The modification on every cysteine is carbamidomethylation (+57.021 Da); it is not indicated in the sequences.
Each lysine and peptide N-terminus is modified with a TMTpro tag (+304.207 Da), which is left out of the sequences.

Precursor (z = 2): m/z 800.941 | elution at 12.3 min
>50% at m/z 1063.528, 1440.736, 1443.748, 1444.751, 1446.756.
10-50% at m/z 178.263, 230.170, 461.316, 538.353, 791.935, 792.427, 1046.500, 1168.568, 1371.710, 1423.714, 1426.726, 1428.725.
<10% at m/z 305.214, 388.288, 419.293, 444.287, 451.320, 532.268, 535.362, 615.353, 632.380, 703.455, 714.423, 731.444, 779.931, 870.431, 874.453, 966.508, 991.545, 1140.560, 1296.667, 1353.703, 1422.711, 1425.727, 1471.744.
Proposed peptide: RGNVCGDSK
Probability correct: 0.99
Also possible: none close
Chemical formula: C53[13C]14H115N17[15N]4O21S | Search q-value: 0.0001 | Order not shown by the fragments: G2-N3, C5-D7
Ion assignments: 451.320 = y1 +K, 538.353 = y2 +S, 870.431 = y5 +CGD, 1140.560 = y8 +GNV, 461.316 = b1 +R, 632.380 = b3 +GN, 731.444 = b4 +V, 1063.528 = b7 +CGD, 532.268 = b7++, 615.353 = b3-NH3, 714.423 = b4-NH3, 874.453 = b5-NH3, 1046.500 = b7-NH3, 703.455 = a4, 791.935 = p-H2O++, 792.427 = p-NH3++, 305.214 = tag ion

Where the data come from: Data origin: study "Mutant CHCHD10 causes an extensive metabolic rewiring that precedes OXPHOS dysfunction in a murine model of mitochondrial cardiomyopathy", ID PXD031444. Biological source: Mus musculus. Sample details: material: heart. The proteins were cleaved with trypsin. Precursors were fragmented using HCD; instrument: Orbitrap Fusion Lumos.